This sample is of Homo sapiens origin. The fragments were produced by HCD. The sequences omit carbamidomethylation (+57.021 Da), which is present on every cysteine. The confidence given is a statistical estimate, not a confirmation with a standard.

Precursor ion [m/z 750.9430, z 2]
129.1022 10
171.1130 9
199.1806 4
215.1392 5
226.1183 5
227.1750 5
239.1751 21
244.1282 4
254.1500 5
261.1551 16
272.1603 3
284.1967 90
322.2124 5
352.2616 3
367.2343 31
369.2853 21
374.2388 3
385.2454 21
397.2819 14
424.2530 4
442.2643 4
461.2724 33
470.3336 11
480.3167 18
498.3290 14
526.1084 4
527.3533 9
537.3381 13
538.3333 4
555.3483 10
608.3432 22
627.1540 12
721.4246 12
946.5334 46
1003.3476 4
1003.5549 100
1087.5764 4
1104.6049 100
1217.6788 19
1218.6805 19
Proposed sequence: LGILTGPQLFSLNK
Posterior probability: 0.99
Mods: none | Calculated monoisotopic mass: 1499.8712 Da | Precursor error: +0.2 ppm | Cleavages seen: 10 of 13 | Source protein: Epidermal growth factor receptor kinase substrate 8-like protein 2 (EPS8L2, Q9H6S3) | Taxon: Homo sapiens | Neutral mass: 1499.871 Da | Order not shown by the fragments: L1-G2, P7-Q8, N13-K14
Fragment ions:
129.1022 10 y1-18
171.1130 9 b2
199.1806 4 internal IL-28
215.1392 5 internal LT
226.1183 5 internal PQ
227.1750 5 internal IL
239.1751 21 ?
244.1282 4 y2-17
254.1500 5 internal LTG-18
261.1551 16 y2
272.1603 3 internal LTG
284.1967 90 b3
322.2124 5 ?
352.2616 3 ?
367.2343 31 ?
369.2853 21 a4
374.2388 3 y3
385.2454 21 internal GILT
397.2819 14 b4
424.2530 4 ?
442.2643 4 ?
461.2724 33 y4
470.3336 11 a5
480.3167 18 b5-18
498.3290 14 b5
526.1084 4 ?
527.3533 9 a6
537.3381 13 b6-18
538.3333 4 ?
555.3483 10 b6
608.3432 22 y5
627.1540 12 ?
721.4246 12 y6
946.5334 46 y8
1003.3476 4 ?
1003.5549 100 y9
1087.5764 4 y10-17
1104.6049 100 y10
1217.6788 19 y11
1218.6805 19 y11 isotope